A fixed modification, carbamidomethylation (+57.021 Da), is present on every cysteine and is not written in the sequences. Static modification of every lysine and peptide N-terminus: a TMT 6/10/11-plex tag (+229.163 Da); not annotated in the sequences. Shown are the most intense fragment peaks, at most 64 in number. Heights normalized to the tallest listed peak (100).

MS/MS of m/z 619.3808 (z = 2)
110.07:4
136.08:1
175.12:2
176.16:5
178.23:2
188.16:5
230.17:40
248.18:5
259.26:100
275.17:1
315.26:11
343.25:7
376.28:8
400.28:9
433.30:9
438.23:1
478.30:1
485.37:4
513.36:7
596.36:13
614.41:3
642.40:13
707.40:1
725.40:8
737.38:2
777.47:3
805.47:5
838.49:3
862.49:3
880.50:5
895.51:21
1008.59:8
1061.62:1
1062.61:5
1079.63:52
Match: IGLEYGK
Posterior probability: 0.99
Alternative assignments: none
PTMs: only the fixed ones; Intensity explained: 46%; Cleavages seen: 6 of 6; Source protein: Uncharacterized protein YgxA (ygxA, Q04385); Species: Bacillus subtilis
Ion assignments:
- 376.28: y1 +K
- 433.30: y2 +G
- 596.36: y3 +Y
- 725.40: y4 +E
- 838.49: y5 +L
- 895.51: y6 +G
- 343.25: b1 +I
- 400.28: b2 +G
- 513.36: b3 +L
- 642.40: b4 +E
- 805.47: b5 +Y
- 862.49: b6 +G
- 707.40: y4-H2O
- 315.26: a1
- 485.37: a3
- 614.41: a4
- 777.47: a5
- 136.08: Y immonium
- 230.17: tag ion

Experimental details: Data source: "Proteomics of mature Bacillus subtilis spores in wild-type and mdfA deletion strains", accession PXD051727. The sample material stems from Bacillus subtilis PY79. The sample: strain: PY79; material: mature spores; extract: high pH reversed-phase peptide fraction; fraction: 5. Proteins were subjected to digestion with trypsin. Note that the instrument was Orbitrap Fusion.